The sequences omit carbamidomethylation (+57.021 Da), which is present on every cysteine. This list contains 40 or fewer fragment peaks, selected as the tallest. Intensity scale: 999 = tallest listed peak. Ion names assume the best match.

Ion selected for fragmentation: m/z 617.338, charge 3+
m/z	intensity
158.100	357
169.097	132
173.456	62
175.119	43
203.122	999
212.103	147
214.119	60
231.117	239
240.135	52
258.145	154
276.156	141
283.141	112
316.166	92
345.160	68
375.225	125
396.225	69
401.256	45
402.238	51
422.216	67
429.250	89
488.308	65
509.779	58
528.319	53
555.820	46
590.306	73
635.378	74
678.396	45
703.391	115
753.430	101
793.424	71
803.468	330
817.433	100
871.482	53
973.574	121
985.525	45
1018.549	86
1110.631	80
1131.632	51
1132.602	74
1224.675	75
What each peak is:
- 169.10: internal-PA
- 203.12: a2
- 212.10: internal-NP
- 214.12: internal-VN
- 231.12: b2
- 258.15: y2-18
- 276.16: y2
- 283.14: internal-NPA
- 316.17: internal-PAF
- 345.16: b3
- 375.23: y3
- 396.23: internal-NPAI
- 402.24: y7^2
- 422.22: internal-INHG
- 429.25: internal-LPAF
- 488.31: y4
- 528.32: internal-PAFLV
- 555.82: y10^2
- 590.31: internal-PAINHG
- 635.38: y5
- 753.43: y14^2
- 803.47: y7
- 973.57: y9
- 1110.63: y10
- 1224.68: y11
Best candidate: MVNPAINHGLPAFLVEK [near certain]
PTMs: none; Elemental formula: C85H136N22O22S; Intensity explained: 74%; Backbone bonds with an ion: 10 of 16; Organism: Fusobacterium nucleatum

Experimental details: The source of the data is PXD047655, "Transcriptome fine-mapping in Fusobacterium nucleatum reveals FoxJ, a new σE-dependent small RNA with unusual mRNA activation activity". Taxonomy: Fusobacterium nucleatum subsp. nucleatum ATCC 23726. Recorded for this sample: strain: ATCC 23726; material: cells; genome: NZ_CP028109.1. The proteins had been digested by trypsin. For these measurements the instrument was Orbitrap Fusion and fragmentation was done by HCD.